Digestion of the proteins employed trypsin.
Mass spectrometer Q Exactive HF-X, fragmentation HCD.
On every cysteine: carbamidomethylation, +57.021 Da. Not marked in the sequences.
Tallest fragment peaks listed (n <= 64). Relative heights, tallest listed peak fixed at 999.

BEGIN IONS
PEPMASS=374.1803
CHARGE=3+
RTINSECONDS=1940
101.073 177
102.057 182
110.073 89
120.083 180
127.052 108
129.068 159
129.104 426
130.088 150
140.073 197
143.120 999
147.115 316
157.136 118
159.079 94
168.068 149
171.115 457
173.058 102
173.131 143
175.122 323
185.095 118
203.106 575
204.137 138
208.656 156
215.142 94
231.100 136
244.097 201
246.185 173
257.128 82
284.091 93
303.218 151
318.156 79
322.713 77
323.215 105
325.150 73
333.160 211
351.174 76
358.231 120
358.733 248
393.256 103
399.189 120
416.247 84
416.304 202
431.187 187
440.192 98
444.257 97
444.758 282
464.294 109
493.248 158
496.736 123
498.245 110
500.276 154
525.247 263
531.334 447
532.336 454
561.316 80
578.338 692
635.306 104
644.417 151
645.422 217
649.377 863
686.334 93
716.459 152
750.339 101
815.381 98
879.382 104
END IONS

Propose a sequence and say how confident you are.
AGLEDHFM(ox)GK [0.99]

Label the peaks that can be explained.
{"101.07": "a2", "102.06": "imm E", "110.07": "imm H", "120.08": "imm F", "129.07": "b2", "129.10": "y1-H2O", "130.09": "y1-NH3", "147.12": "y1", "204.14": "y2", "318.16": "y5++", "351.17": "y3", "431.19": "y7-H2O++", "440.19": "y7++", "493.25": "y9-CH4SO++", "496.74": "y8++", "498.25": "y4", "525.25": "y9++", "635.31": "y5", "686.33": "y6-CH4SO", "750.34": "y6", "815.38": "y7-CH4SO", "879.38": "y7"}
Apparently also in the isolation window: VANAFVK (2+, m/z 374.73): b2 171.12, y2 246.19, y3 393.26, y4 464.29, y5 578.34, y6 649.38